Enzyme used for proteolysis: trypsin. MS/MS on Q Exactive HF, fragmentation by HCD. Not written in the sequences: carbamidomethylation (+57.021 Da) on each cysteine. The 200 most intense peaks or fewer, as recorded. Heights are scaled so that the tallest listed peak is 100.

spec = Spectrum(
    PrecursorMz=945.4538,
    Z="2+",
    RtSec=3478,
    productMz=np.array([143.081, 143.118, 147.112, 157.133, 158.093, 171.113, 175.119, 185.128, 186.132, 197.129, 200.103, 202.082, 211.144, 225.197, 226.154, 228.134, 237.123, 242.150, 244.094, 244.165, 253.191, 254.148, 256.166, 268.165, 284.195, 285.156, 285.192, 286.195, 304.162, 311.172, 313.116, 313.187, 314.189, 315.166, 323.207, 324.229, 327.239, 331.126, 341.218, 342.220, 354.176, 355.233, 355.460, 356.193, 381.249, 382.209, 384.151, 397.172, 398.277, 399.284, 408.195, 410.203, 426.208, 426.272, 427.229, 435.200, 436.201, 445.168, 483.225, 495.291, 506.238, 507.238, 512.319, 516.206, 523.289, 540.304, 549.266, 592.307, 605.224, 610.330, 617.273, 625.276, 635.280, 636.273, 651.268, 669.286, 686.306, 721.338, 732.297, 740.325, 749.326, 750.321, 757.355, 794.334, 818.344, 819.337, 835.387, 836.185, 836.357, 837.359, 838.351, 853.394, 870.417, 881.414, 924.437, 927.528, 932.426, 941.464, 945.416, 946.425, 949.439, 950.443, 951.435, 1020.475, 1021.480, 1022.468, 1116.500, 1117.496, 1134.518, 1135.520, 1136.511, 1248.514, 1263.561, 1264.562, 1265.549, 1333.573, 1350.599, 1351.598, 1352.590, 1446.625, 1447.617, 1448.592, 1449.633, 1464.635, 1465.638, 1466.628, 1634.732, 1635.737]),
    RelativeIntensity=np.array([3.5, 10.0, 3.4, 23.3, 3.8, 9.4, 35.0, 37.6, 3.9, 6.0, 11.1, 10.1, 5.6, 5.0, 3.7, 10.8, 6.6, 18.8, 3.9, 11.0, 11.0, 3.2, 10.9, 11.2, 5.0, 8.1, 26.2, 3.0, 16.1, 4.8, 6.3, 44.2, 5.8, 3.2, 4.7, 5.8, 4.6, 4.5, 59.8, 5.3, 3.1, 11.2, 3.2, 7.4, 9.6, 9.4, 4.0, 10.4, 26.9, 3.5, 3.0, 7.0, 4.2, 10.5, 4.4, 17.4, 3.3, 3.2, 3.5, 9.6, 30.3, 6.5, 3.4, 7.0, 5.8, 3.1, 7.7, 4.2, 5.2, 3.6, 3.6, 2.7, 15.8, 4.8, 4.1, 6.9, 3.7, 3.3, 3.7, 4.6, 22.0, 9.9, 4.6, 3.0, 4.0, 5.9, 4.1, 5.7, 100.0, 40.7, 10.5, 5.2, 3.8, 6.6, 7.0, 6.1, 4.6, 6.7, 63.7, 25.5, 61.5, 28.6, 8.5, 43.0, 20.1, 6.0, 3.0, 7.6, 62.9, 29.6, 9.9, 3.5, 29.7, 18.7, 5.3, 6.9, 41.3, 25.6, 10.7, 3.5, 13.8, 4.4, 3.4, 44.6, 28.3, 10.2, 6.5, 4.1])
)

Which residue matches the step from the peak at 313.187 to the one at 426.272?
gap=113.085; residue=leucine or isoleucine (L/I); residue mass=113.084

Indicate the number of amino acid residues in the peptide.
Residue count: 18.

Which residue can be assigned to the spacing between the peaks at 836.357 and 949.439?
Spacing 113.082 -> leucine or isoleucine (L/I), residue mass 113.084.

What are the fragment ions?
- y1, 175.119
- y2, 304.162
- y3, 435.200
- y4, 506.238
- y5, 635.280
- y6, 749.326
- y7, 836.357
- y8, 949.439
- y9, 1020.475
- y10, 1134.518
- y11, 1263.561
- y12, 1350.599
- y13, 1464.635
- y15, 1634.732
- y16^2, 853.394
- b2, 185.128
- b3, 256.166
- b4, 313.187
- b5, 426.272
- b10, 941.464
- y1-17, 158.093
- y5-18, 617.273
- y6-17, 732.297
- y7-18, 818.344
- y7-17, 819.337
- y8-17, 932.426
- y10-18, 1116.500
- y10-17, 1117.496
- y12-17, 1333.573
- y13-18, 1446.625
- y13-17, 1447.617
- b6-17, 523.289
- b10-17, 924.437
- a2, 157.133
- a4, 285.192
- a5, 398.277
- internal-AA, 143.081
- internal-GL-28, 143.118
- internal-GL, 171.113
- internal-AAG, 200.103
- internal-NS, 202.082
- internal-LN, 228.134
- internal-AGL, 242.150
- internal-EN, 244.094
- internal-GLN, 285.156
- internal-NSE-18, 313.116
- internal-LNS, 315.166
- internal-NSE, 331.126
- internal-AGLN, 356.193
- internal-NSEN, 445.168
- b2+i, 186.132
- a4+i, 286.195
- b4+i, 314.189
- a5+i, 399.284
- y3+i, 436.201
- y4+i, 507.238
- y7+i, 837.359
- y8+i, 950.443
- y9+i, 1021.480
- y10+i, 1135.520
- y11+i, 1264.562
- y12+i, 1351.598
- y12+2i, 1352.590
- y13+i, 1465.638
- y15+i, 1635.737

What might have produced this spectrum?
#1 LAAGLNSENALSNEAMER (0.99)

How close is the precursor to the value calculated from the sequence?
m/z calculated: 945.4547. Resulting error: -1.0 ppm.